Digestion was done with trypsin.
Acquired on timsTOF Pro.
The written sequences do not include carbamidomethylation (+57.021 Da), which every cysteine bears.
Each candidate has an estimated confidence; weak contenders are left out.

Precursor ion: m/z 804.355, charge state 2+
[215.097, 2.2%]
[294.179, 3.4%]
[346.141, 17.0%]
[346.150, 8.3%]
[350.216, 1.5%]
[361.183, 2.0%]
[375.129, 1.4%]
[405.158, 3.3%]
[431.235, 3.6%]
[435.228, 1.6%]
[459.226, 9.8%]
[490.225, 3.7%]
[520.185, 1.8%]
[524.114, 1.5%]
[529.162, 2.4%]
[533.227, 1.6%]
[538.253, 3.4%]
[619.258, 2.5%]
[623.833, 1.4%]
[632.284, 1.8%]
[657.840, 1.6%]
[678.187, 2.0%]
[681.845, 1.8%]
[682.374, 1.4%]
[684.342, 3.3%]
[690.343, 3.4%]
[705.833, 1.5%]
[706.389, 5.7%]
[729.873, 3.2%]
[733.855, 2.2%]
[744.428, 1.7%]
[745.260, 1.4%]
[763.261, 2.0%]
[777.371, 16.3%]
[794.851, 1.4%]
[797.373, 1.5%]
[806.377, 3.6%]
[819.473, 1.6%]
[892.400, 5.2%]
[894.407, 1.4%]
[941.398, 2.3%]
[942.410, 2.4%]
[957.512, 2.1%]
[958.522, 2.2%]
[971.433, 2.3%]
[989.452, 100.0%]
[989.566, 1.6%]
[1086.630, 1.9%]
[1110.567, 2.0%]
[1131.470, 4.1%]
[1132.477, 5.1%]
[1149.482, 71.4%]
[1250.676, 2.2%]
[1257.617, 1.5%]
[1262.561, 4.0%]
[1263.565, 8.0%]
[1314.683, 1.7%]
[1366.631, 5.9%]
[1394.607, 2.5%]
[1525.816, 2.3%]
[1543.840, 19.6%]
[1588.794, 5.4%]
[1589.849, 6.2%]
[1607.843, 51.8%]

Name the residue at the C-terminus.
Arginine, R.

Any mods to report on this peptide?
Modifications to report: none.

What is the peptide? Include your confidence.
  DVMICPDSSLEDAR [near certain, 99%]

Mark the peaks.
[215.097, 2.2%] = unassigned
[294.179, 3.4%] = unassigned
[346.141, 17.0%] = b3
[346.150, 8.3%] = unassigned
[350.216, 1.5%] = unassigned
[361.183, 2.0%] = y3
[375.129, 1.4%] = unassigned
[405.158, 3.3%] = unassigned
[431.235, 3.6%] = unassigned
[435.228, 1.6%] = unassigned
[459.226, 9.8%] = b4
[490.225, 3.7%] = y4
[520.185, 1.8%] = unassigned
[524.114, 1.5%] = unassigned
[529.162, 2.4%] = unassigned
[533.227, 1.6%] = unassigned
[538.253, 3.4%] = unassigned
[619.258, 2.5%] = b5
[623.833, 1.4%] = unassigned
[632.284, 1.8%] = unassigned
[657.840, 1.6%] = unassigned
[678.187, 2.0%] = unassigned
[681.845, 1.8%] = unassigned
[682.374, 1.4%] = unassigned
[684.342, 3.3%] = unassigned
[690.343, 3.4%] = y6
[705.833, 1.5%] = unassigned
[706.389, 5.7%] = unassigned
[729.873, 3.2%] = unassigned
[733.855, 2.2%] = unassigned
[744.428, 1.7%] = unassigned
[745.260, 1.4%] = unassigned
[763.261, 2.0%] = unassigned
[777.371, 16.3%] = y7
[794.851, 1.4%] = unassigned
[797.373, 1.5%] = unassigned
[806.377, 3.6%] = unassigned
[819.473, 1.6%] = unassigned
[892.400, 5.2%] = y8
[894.407, 1.4%] = unassigned
[941.398, 2.3%] = unassigned
[942.410, 2.4%] = unassigned
[957.512, 2.1%] = unassigned
[958.522, 2.2%] = unassigned
[971.433, 2.3%] = y9-H2O
[989.452, 100.0%] = y9
[989.566, 1.6%] = unassigned
[1086.630, 1.9%] = unassigned
[1110.567, 2.0%] = unassigned
[1131.470, 4.1%] = y10-H2O
[1132.477, 5.1%] = y10-H2O isotope
[1149.482, 71.4%] = y10
[1250.676, 2.2%] = unassigned
[1257.617, 1.5%] = unassigned
[1262.561, 4.0%] = y11
[1263.565, 8.0%] = unassigned
[1314.683, 1.7%] = unassigned
[1366.631, 5.9%] = unassigned
[1394.607, 2.5%] = unassigned
[1525.816, 2.3%] = unassigned
[1543.840, 19.6%] = unassigned
[1588.794, 5.4%] = unassigned
[1589.849, 6.2%] = unassigned
[1607.843, 51.8%] = unassigned

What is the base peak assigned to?
The ion observed at m/z 989.452 is y9. It represents the last 9 residues (PDSSLEDAR), charge 1+.

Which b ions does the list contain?
b3, b4 and b5.

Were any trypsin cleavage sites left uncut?
No missed sites.

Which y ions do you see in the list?
y3, y4, y6, y7, y8, y9, y10 and y11.